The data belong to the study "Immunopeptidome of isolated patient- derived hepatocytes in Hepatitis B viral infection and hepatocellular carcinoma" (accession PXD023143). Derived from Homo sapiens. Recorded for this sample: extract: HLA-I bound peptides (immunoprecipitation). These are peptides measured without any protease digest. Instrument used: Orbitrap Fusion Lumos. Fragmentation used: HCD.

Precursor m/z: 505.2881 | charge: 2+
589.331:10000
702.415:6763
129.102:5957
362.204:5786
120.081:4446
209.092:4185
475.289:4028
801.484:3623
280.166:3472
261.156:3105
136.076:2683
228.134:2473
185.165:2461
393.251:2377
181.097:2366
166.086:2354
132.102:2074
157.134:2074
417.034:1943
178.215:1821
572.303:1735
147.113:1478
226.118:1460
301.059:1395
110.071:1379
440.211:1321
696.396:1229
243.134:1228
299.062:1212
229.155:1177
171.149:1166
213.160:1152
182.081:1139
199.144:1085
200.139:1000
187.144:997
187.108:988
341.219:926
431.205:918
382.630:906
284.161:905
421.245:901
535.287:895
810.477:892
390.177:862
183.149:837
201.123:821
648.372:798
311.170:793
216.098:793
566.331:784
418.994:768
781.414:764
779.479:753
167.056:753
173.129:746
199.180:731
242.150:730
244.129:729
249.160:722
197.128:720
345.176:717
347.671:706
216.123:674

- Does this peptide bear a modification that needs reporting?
  Yes, this peptide has cyclisation to pyroglutamate on the N-terminus.

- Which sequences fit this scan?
  (pyro)-QPVLNITNK (confidence 99%)

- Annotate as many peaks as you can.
  147.113: y1 +K | 261.156: y2 +N | 362.204: y3 +T | 475.289: y4 +I | 589.331: y5 +N | 702.415: y6 +L | 801.484: y7 +V | 209.092: b2 +(pyro)-QP | 421.245: b4 +VL | 535.287: b5 +N | 648.372: b6 +I | 129.102: y1-H2O | 244.129: y2-NH3 | 345.176: y3-NH3 | 572.303: y5-NH3 | 181.097: a2 | 280.166: a3 | 393.251: a4 | 185.165: VL-CO internal | 197.128: PV internal | 200.139: LN-CO internal | 213.160: VL internal | 216.098: TN internal | 228.134: LN internal | 341.219: LNI internal

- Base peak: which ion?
  m/z 589.331: y5, the last 5 residues (NITNK), charge 1+.

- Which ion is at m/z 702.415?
  Ion y6 is the peak at m/z 702.415: the last 6 residues (LNITNK), charge 1+.

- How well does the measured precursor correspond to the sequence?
  The m/z should be 505.2875 in theory, so the error is +1.2 ppm.